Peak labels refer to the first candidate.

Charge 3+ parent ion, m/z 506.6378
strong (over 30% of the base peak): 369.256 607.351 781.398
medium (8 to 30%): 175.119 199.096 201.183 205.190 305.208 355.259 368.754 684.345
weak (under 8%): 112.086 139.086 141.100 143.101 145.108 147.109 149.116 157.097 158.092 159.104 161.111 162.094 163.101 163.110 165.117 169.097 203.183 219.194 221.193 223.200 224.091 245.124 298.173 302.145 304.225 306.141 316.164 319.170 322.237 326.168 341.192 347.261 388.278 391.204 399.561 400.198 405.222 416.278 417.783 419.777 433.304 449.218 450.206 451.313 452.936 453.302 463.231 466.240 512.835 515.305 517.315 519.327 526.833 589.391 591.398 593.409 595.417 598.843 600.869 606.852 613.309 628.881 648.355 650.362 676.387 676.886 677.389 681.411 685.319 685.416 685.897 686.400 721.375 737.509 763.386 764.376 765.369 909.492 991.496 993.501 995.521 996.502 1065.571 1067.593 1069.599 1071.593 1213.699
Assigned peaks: 369.26 is b1++ | 781.40 is y7+ | 175.12 is y1+ | 684.35 is y6+ | 613.31 is y5+ | 466.24 is y4+ | 453.30 is b3++ | 526.83 is b4++ | 391.20 is y7++ | 169.10 is int PA | 141.10 is int PA-CO | 764.38 is y7-NH3+ | 737.51 is b1+ | 158.09 is y1-NH3+ | 316.16 is int PAF | 449.22 is y4-NH3+ | 319.17 is y3+ | 302.15 is y3-NH3+ | 763.39 is y7-H2O+ | 628.88 is b6++ | 245.12 is y2-NH3+ | 112.09 is R-NH3 immonium | 417.78 is b2++ | 463.23 is int PAFF
Peptide candidates:
- (itraq8)-K(itraq8)PAFFGSR | 99%
Modified residues: an iTRAQ 8-plex tag on the N-terminus and an iTRAQ 8-plex tag on K1
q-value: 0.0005
Source protein: START domain-containing protein (PTTT1_LOCUS53182, A0A8J9SHF1)
Taxon: Phaeodactylum tricornutum
Measured neutral mass: 1516.892 Da
Order not fixed by the main ion series: none

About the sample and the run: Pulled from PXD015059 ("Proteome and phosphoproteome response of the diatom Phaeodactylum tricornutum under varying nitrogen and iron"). The analysed material came from Phaeodactylum tricornutum. The sample: material: cells. The peptides come from proteins digested with trypsin. For these measurements the instrument was LTQ Orbitrap Velos.